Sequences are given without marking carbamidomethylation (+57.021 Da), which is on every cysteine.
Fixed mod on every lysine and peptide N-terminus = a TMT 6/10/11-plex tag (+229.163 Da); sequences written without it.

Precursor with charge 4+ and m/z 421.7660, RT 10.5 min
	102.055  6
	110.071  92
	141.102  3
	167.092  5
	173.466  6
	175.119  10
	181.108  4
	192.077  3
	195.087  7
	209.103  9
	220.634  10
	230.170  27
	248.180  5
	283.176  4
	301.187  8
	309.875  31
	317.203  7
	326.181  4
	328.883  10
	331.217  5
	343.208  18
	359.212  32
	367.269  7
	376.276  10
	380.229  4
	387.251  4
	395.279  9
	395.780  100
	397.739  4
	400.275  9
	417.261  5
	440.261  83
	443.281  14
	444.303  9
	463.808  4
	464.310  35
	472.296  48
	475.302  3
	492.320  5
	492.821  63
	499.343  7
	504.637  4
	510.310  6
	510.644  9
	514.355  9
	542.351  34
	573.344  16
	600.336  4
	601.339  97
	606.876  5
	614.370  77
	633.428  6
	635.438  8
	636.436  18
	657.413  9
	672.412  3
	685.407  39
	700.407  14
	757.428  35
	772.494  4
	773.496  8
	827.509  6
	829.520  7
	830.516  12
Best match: EIEVGHGKK, fairly high
Formula: C67[13C]12H133N16[15N]3O20
Mass error: +3.6 ppm
Matched intensity: 60%
Bonds covered: 8 of 8
Organism: Chaetomium thermophilum
Observed mass: 1683.035 Da
Annotation: 102.055: imm(E); 110.071: imm(H); 167.092: internal-GH-28; 195.087: internal-GH; 230.170: cleaved tag; 309.875: y4^3+; 328.883: y5^3+; 331.217: a1; 359.212: b1; 367.269: y2^2+; 376.276: y1; 395.780: y3^2+; 417.261: prec-18^4+; 444.303: a2; 464.310: y4^2+; 472.296: b2; 492.821: y5^2+; 542.351: y6^2+; 573.344: a3; 601.339: b3; 606.876: y7^2+; 672.412: a4; 700.407: b4; 757.428: b5
Probable second peptide in the scan: GLVDAHPPAR/3 at m/z 421.25, with 175.119: y1; 343.208: y3; 400.275: b2; 440.261: y4; 499.343: b3; 614.370: b4; 685.407: b5

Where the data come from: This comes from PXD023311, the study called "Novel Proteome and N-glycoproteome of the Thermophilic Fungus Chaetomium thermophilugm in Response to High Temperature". The sample under study is from Thermochaetoides thermophila. Experimental condition: strain: CGMCC 3.17990; material: mycelium; medium: CCM medium; time: 3 days growth; temperature: 30, 50 and 55 °C mixed in one TMT set; fraction: 3. Proteins were digested with trypsin. How were the spectra acquired? On Q Exactive Plus, using HCD.